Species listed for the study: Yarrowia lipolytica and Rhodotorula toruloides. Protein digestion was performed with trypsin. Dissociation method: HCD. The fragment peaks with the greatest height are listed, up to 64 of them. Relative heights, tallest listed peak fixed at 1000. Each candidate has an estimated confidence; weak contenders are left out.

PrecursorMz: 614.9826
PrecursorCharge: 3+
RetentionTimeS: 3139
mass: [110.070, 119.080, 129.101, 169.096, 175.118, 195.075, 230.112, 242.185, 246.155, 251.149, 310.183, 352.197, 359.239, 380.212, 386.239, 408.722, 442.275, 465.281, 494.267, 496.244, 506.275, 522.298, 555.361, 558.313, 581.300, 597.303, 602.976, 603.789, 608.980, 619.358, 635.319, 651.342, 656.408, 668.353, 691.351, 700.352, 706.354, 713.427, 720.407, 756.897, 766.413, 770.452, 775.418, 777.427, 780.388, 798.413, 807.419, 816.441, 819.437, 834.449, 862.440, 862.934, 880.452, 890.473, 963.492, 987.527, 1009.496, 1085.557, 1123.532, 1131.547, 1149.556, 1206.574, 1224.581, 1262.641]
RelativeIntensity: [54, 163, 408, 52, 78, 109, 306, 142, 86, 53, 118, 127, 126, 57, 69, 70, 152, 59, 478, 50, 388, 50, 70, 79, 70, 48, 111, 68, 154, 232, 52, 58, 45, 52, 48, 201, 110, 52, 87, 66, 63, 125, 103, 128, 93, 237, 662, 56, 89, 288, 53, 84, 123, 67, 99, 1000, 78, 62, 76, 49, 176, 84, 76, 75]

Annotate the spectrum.
175.118 [y1] | 246.155 [y2] | 359.239 [y3] | 506.275 [y4] | 619.358 [y5] | 310.183 [y5++] | 720.407 [y6] | 777.427 [y7] | 834.449 [y8] | 963.492 [y9] | 1149.556 [y11] | 1262.641 [y12] | 700.352 [y13++] | 756.897 [y14++] | 807.419 [y15++] | 230.112 [b2] | 581.300 [b5] | 880.452 [b8] | 1009.496 [b9] | 1123.532 [b11] | 1224.581 [b12] | 442.275 [y4-CH4SO] | 555.361 [y5-CH4SO] | 656.408 [y6-CH4SO] | 352.197 [y6-NH3++] | 713.427 [y7-CH4SO] | 380.212 [y7-H2O++] | 770.452 [y8-CH4SO] | 816.441 [y8-H2O] | 408.722 [y8-H2O++] | 1085.557 [y11-CH4SO] | 1131.547 [y11-H2O] | 668.353 [y13-CH4SO++] | 691.351 [y13-H2O++] | 775.418 [y15-CH4SO++] | 798.413 [y15-H2O++] | 862.934 [y16-NH3++] | 862.440 [b8-H2O] | 496.244 [b9-H2O++] | 1206.574 [b12-H2O] | 603.789 [b12-H2O++] | 608.980 [prec-H2O+++] | 251.149 [int. LH] | 465.281 [int. TLHL] | 110.070 [immonium H]

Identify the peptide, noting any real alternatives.
TQTLHLGEEGGTIM[Oxidation]IAR [0.99]

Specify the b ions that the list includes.
b2, b5, b8, b9, b11 and b12.

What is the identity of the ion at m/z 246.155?
mz=246.155; ion=y2; description=the last 2 residues (AR), charge 1+